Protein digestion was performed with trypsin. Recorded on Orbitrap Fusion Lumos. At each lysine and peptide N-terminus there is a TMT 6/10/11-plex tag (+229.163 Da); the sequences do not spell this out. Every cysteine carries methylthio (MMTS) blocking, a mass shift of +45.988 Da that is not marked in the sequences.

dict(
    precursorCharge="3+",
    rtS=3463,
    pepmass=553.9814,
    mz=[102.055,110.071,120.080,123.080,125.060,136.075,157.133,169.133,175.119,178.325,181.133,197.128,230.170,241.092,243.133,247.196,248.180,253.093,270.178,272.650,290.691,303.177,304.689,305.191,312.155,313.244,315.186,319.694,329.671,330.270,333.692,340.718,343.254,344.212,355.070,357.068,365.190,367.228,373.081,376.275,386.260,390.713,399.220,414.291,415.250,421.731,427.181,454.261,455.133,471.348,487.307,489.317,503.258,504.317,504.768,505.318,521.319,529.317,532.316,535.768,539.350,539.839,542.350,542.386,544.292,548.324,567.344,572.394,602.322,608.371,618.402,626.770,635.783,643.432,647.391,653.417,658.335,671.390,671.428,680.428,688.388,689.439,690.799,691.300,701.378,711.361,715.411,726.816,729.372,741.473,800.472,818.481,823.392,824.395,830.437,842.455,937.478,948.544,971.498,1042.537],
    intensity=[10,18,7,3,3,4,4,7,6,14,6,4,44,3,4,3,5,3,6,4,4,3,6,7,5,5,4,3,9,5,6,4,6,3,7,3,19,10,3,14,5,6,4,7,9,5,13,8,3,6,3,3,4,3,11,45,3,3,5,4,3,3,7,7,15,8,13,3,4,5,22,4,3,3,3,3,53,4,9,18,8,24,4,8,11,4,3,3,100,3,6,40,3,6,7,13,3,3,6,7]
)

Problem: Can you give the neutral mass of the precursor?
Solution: 1658.922 Da, the result of (m/z minus 1.00728) times 3.

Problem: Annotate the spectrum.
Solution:
505.318 → y2 +KE
618.402 → y3 +L
689.439 → y4 +A
818.481 → y5 +E
344.212 → b1 +N
415.250 → b2 +A
544.292 → b3 +E
658.335 → b4 +N
729.372 → b5 +A
842.455 → b6 +I
971.498 → b7 +E
1042.537 → b8 +A
487.307 → y2-H2O
671.428 → y4-H2O
800.472 → y5-H2O
711.361 → b5-H2O
701.378 → a5
243.133 → internal IE
471.348 → internal LK
542.386 → internal ALK
102.055 → E immonium
230.170 → cleaved tag

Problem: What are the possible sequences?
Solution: NAENAIEALKE (prob. 99%)